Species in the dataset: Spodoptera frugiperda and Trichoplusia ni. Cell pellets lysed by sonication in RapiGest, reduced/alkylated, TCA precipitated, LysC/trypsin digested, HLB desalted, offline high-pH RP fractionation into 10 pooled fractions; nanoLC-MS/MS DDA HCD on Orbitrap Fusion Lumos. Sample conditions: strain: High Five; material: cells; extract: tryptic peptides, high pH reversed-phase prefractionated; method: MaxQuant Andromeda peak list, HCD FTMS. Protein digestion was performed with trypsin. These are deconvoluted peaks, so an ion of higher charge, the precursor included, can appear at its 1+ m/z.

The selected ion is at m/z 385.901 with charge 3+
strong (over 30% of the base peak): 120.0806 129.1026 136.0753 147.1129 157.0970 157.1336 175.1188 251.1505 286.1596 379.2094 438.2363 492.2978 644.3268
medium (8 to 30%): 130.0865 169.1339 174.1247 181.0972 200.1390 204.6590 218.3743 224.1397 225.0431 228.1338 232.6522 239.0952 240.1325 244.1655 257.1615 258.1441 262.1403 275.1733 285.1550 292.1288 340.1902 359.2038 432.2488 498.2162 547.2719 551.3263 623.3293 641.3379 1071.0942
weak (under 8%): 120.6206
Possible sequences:
1. LHQIILYQK	very high, 99%
PTMs: none
Chemical formula: C55H90N14O13
Theoretical neutral mass: 1154.6812 Da
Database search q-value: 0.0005
Measured neutral mass: 1154.681 Da
Stretches of unproven order: L1-H2
Peak identities: 379.2094 [b3], 129.1026 [y1-18], 136.0753 [immonium Y], 251.1505 [b2], 147.1129 [y1], 492.2978 [b4], 438.2363 [y3], 130.0865 [y1-17], 258.1441 [y2-17], 257.1615 [y2-18], 275.1733 [y2], 551.3263 [y4]